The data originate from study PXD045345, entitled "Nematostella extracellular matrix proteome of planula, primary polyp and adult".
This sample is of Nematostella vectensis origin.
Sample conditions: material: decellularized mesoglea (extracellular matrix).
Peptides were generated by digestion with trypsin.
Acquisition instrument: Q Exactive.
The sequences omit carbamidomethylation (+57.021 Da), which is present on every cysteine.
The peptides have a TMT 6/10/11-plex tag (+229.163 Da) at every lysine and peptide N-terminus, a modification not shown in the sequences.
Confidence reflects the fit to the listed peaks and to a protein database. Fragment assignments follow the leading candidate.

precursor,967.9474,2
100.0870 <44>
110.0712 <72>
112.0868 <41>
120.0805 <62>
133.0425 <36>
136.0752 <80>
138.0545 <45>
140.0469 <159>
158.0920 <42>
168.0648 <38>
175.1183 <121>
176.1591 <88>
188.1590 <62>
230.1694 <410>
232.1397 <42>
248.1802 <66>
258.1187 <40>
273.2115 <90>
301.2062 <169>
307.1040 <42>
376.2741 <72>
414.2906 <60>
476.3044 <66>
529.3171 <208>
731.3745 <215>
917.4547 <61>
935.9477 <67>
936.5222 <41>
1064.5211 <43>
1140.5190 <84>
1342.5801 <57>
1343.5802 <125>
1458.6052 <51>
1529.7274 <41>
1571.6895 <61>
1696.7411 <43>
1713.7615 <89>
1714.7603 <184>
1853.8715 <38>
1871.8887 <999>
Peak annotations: 230.1694 cleaved tag | 731.3745 b5 | 529.3171 b3 | 301.2062 b1 | 175.1183 y1 | 273.2115 a1 | 1140.5190 y9-CH4SO | 136.0752 Imm-Y | 935.9477 parent-CH4SO 2+ | 120.0805 Imm-F | 917.4547 b6 | 414.2906 b2 | 1342.5801 y11-CH4SO | 1064.5211 b7 | 158.0920 y1-NH3 | 232.1397 y2 | 112.0868 Imm-R-NH3
Possible peptides:
1. ALDSDWFSQNYM(ox)GR (0.99)
Mods: oxidation on M12
Elemental formula: C82[13C]4H124N21[15N]O27S
Precursor mass error: -1.5 ppm
Intensity explained: 43%
Bonds covered: 8 of 13
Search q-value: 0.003
Order taken from the database: S4-D5, S8-M12